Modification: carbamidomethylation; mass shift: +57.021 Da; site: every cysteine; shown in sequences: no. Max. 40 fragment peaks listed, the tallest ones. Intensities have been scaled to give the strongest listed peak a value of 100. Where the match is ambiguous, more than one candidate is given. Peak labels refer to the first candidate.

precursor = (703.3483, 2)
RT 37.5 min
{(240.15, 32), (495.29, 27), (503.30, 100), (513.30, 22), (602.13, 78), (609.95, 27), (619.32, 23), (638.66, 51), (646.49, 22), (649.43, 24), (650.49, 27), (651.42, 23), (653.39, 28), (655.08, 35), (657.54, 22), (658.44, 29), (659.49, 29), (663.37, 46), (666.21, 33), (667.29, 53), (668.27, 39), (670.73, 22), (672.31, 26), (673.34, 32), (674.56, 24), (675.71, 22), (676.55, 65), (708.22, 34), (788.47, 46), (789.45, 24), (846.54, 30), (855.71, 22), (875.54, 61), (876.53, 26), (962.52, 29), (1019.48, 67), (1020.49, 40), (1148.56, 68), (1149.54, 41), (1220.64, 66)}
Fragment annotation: 240.15 b2-H2O; 503.30 y5; 513.30 b5-H2O; 788.47 y7; 789.45 y7 iso1; 875.54 y8; 876.53 y8 iso1; 962.52 y9; 1019.48 y10; 1020.49 y10 iso1; 1148.56 y11; 1149.54 y11 iso1
Best hit: EKEGSSWVGGIEK
Confidence in the match: very high
Formula: C61H96N16O22 | Monoisotopic mass: 1404.6885 Da | Mass error: -4.6 ppm | Backbone bonds with an ion: 6 of 12 | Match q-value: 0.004 | From protein: Polyhydroxyalkanoate granule-associated protein GA2 (PP_5007, Q88D21) | Position in protein: 8-20 | Species: Pseudomonas putida | Measured neutral mass: 1404.682 Da | Peptide ends: one end was not made by the enzyme

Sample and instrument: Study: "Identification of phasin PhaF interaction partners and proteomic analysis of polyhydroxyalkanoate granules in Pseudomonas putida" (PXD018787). Organism(s): Pseudomonas putida KT2440. Experimental condition: strain: KT2440; material: soluble cell lysate, Ni-Sepharose eluate; treatment: His6-PhaF bait pull-down; medium: M63 nitrogen-limited minimal medium with 15 mM sodium octanoate; time: 24 hours; extract: Ni-Sepharose affinity elution. The protease used was trypsin. Run on LTQ Orbitrap Velos, fragmented with CID. Expect fragment mass errors of up to 0.5 m/z.